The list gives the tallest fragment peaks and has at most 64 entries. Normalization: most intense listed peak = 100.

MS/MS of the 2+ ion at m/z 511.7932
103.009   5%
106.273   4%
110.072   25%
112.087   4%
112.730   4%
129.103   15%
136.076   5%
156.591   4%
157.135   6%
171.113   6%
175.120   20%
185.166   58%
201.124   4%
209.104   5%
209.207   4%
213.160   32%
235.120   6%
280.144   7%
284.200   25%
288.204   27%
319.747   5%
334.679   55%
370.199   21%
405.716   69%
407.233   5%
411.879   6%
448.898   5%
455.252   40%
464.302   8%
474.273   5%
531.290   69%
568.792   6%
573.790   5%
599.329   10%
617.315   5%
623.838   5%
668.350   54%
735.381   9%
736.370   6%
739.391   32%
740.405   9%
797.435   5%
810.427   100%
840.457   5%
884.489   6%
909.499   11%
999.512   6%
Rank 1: IVAAHGGEIR 0.99
Elemental formula: C44H75N15O13
Calculated mass: 1021.5669 Da
Explained intensity: 82%
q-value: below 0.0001
Neutral mass: 1021.572 Da
Identified fragments:
y8	810.427
y8++	405.716
y5	531.290
a2	185.166
y6++	334.679
y6	668.350
y9++	455.252
y7	739.391
b2	213.160
y2	288.204
imm(H)	110.072
b3	284.200
y7++	370.199
y1	175.120
y9	909.499
b8	735.381
int(AAH)	280.144
int(VA)	171.113
y4	474.273
int(AH)	209.104
imm(R-NH3)	112.087

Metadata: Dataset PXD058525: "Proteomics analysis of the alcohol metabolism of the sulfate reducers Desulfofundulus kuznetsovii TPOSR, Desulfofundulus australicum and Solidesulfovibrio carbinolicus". The sample: material: cells; genotype: wild type; treatment: electron donor: ethanol; dose: 20 mM; medium: sulfate basal medium with cobalt and vitamin B12; time: mid-exponential phase. Protease used: trypsin. Precursors were fragmented using HCD; instrument: Orbitrap Exploris 480.